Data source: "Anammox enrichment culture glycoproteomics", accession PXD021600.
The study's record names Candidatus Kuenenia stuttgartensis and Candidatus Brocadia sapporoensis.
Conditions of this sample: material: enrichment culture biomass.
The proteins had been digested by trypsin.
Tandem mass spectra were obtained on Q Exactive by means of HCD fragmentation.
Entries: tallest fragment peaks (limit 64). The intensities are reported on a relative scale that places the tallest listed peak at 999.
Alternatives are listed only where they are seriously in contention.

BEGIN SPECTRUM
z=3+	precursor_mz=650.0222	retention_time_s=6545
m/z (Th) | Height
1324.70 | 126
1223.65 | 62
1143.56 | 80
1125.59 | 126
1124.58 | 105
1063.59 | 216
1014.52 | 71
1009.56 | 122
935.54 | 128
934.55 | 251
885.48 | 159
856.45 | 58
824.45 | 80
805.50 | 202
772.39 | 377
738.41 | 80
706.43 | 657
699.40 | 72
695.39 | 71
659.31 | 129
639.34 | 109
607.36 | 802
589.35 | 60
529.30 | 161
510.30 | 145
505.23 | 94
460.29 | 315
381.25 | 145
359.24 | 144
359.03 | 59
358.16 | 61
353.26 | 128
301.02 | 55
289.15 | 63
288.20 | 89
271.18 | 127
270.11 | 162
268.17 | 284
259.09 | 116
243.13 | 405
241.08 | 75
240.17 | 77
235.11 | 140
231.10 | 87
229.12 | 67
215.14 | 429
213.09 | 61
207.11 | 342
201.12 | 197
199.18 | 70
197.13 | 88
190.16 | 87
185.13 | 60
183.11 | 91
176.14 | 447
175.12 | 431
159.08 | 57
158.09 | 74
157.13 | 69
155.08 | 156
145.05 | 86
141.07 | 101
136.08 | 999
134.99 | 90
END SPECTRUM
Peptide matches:
  LEFDPGLIEEVVFTAIR, 99%
Theoretical neutral mass: 1947.0353 Da
Share of listed intensity explained: 61%
Source protein: Uncharacterized protein (KSMBR1_1456, Q1PZD7)
Position in protein: 4-20
Observed mass: 1947.045 Da
Residues whose order the peaks leave open: L1-E2, F3-D4, P5-G6
Peak identities: 155.08 -> internal PG, 157.13 -> internal AI-CO, 158.09 -> y1-NH3, 175.12 -> y1, 185.13 -> internal AI, 201.12 -> internal EV-CO, 213.09 -> internal DP, 215.14 -> a2, 229.12 -> internal EV, 231.10 -> internal EE-CO, 241.08 -> internal EE-H2O, 243.13 -> b2, 259.09 -> internal EE, 268.17 -> internal PGL, 270.11 -> internal DPG, 271.18 -> y2-NH3, 288.20 -> y2, 358.16 -> internal EEV, 359.24 -> y3, 381.25 -> internal PGLI, 460.29 -> y4, 505.23 -> b4, 510.30 -> internal PGLIE, 589.35 -> y5-H2O, 607.36 -> y5, 659.31 -> b6, 706.43 -> y6, 772.39 -> b7, 805.50 -> y7, 885.48 -> b8, 934.55 -> y8, 1014.52 -> b9, 1063.59 -> y9, 1143.56 -> b10